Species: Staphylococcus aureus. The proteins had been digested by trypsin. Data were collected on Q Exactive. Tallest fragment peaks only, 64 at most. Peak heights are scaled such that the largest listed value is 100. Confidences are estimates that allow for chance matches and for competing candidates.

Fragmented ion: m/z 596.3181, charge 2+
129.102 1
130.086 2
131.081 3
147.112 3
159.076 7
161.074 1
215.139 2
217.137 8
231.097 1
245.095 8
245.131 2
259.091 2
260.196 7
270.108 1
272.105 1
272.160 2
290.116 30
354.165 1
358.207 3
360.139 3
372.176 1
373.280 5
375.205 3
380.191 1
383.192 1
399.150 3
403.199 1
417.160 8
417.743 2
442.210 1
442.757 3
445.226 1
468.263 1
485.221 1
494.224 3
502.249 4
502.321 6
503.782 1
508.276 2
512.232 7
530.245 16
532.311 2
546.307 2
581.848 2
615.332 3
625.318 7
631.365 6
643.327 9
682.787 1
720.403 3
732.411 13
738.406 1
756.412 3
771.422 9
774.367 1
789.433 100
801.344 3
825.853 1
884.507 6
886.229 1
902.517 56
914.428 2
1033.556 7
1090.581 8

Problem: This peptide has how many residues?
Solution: 11 amino acid residues.

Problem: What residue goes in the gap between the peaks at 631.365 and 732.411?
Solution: They sit 101.046 apart, and that matches threonine (T) (residue mass 101.048).

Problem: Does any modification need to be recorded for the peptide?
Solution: No, none to report.

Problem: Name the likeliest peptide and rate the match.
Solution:
  TGMLGTEEIIK: 99%

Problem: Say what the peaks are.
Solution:
129.102 → y1-H2O
130.086 → y1-NH3
131.081 → a2
147.112 → y1
159.076 → b2
217.137 → int(ML-CO)
231.097 → int(TE)
245.131 → int(ML)
259.091 → int(EE)
260.196 → y2
272.105 → b3-H2O
272.160 → int(LGT)
290.116 → b3
354.165 → int(EEI-H2O)
360.139 → int(TEE)
372.176 → int(EEI)
373.280 → y3
375.205 → a4
403.199 → b4
417.160 → int(GTEE)
442.210 → b5-H2O
442.757 → y8-H2O++
502.321 → y4
508.276 → y9-H2O++
631.365 → y5
732.411 → y6
771.422 → y7-H2O
789.433 → y7
801.344 → b8-H2O
884.507 → y8-H2O
902.517 → y8
914.428 → b9-H2O
1033.556 → y9
1090.581 → y10

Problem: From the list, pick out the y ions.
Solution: y1, y2, y3, y4, y5, y6, y7, y8, y9 and y10.

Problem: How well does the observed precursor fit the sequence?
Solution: theoretical_mz=596.3181; error=0.0 ppm.